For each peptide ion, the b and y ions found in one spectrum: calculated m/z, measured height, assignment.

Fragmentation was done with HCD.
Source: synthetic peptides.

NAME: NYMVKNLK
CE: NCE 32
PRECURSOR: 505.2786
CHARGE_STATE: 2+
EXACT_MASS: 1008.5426
MZ,Abund [%],label
147.113,26,y1
260.197,7,y2
278.114,38,b2
366.725,15,y6++
374.240,27,y3
409.154,23,b3
448.257,35,y7++
502.335,30,y4
508.222,3,b4
601.403,52,y5
636.317,3,b5
732.444,100,y6
750.360,4,b6
863.444,3,b7
895.507,10,y7

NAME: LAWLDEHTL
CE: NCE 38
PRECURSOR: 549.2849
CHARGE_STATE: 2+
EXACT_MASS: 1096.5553
MZ,Abund [%],label
132.102,16,y1
185.128,77,b2
233.150,29,y2
370.208,100,y3
371.208,42,b3
499.251,38,y4
614.278,89,y5
727.362,91,y6
728.361,27,b6
913.441,35,y7
966.468,20,b8
984.479,18,y8

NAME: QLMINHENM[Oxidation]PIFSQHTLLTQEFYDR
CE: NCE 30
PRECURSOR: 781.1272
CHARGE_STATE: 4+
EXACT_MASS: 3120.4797
MZ,Abund [%],label
175.119,57,y1
242.150,21,b2
373.190,14,b3
600.278,22,y4
711.854,22,y11++
729.320,56,y5
737.376,51,b6
819.400,21,y13++
857.379,37,y6
892.934,99,y14++
958.427,100,y7
998.002,65,y16++
1071.510,67,y8
1071.520,67,y17++
1184.595,74,y9
1285.642,57,y10

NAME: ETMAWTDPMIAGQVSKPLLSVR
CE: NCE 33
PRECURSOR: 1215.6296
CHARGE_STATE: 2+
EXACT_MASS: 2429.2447
MZ,Abund [%],label
175.119,16,y1
433.175,25,b4
684.422,46,y13++
684.440,46,y6
798.469,54,y15++
899.567,25,y8
998.636,27,y9
1183.716,57,y11
1254.753,64,y12
1367.837,25,y13
1595.930,100,y15
1710.957,24,y16
1812.005,27,y17

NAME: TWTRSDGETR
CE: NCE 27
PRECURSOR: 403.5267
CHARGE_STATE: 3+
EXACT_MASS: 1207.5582
MZ,Abund [%],label
175.119,16,y1
276.167,19,y2
288.134,7,b2
289.132,2,y5++
374.175,2,b6++
389.182,4,b3
410.699,2,y7++
461.223,100,y8++
462.231,28,y4
554.263,39,y9++
577.258,3,y5
664.290,4,y6
747.342,2,b6

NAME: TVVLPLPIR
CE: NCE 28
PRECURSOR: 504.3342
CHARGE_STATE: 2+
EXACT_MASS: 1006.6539
MZ,Abund [%],label
175.119,3,y1
201.123,45,b2
298.200,23,y5++
300.192,55,b3
354.742,4,y6++
385.256,3,y3
413.276,8,b4
595.393,100,y5
708.477,23,y6
807.545,54,y7

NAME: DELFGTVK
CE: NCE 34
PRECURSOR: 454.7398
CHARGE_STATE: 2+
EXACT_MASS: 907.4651
MZ,Abund [%],label
147.113,22,y1
245.077,100,b2
246.181,25,y2
276.163,3,y5++
332.705,2,y6++
347.229,11,y3
358.161,7,b3
404.250,53,y4
551.319,93,y5
664.403,74,y6
793.445,1,y7